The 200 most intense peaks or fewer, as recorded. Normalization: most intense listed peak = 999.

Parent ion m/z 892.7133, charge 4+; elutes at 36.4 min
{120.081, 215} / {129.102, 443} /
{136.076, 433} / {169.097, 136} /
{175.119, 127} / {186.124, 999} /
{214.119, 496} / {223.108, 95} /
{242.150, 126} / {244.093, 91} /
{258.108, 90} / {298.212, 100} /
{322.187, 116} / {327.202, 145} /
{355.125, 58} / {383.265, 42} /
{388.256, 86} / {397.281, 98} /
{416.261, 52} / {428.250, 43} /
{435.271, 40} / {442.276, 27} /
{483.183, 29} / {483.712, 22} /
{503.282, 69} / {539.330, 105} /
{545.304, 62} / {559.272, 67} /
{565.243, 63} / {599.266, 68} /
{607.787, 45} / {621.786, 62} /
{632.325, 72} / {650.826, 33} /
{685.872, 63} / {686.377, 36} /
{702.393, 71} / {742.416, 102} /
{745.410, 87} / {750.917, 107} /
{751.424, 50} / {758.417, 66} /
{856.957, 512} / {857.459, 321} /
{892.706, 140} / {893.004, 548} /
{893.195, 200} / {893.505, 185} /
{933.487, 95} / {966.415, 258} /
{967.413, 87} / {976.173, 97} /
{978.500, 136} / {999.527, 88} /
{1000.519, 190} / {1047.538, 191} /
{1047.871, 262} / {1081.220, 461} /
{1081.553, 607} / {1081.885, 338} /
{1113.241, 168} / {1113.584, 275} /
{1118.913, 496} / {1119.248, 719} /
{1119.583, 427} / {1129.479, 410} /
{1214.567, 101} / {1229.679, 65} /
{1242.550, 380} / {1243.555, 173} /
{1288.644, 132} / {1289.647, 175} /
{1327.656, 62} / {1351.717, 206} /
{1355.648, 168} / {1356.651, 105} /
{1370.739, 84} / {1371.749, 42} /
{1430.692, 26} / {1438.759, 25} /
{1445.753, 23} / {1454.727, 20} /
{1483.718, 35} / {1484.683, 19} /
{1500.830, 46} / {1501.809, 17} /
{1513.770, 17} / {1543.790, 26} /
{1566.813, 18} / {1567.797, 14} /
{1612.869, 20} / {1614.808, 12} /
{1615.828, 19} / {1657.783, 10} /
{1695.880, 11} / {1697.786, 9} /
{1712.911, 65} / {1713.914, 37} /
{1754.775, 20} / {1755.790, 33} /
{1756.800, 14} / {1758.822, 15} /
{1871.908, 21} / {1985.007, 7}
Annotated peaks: 175.12 y1, 416.26 y3, 545.30 y4, 758.42 y6, 1000.52 y8, 1370.74 y11, 685.87 y11^2, 742.42 y12^2, 1612.87 y13, 999.53 y17^2, 1513.77 y26^2, 1047.54 y27^3, 1081.22 y28^3, 1118.91 y29^3, 214.12 b2, 327.20 b3, 428.25 b4, 978.50 b18^2, 1454.73 y25-NH3^2, 1567.80 b28-H2O^2, 186.12 a2, 686.38 y11^2 13C, 1047.87 y27^3 13C, 1081.55 y28^3 13C, 1081.89 y28^3 13C2, 1119.25 y29^3 13C, 1119.58 y29^3 13C2, 1371.75 y11 13C
First choice: NVLTNTQSENERLASVAQELKEINQNVEIQR (confidence 0.90)
Mods: none; Chemical formula: C148H251N47O55; Calculated monoisotopic mass: 3566.8289 Da; Mass error: -1.3 ppm; Protein match: Protein bicaudal D homolog 2 (BICD2, Q8TD16); Residues: 130-160; Residues whose order the peaks leave open: N1-V2, T6-A14, S15-Q18, K21-I23, N24-Q25, N26-V27, I29-Q30

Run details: organism=Homo sapiens. The proteins underwent trypsin digestion. Fragmentation type: HCD.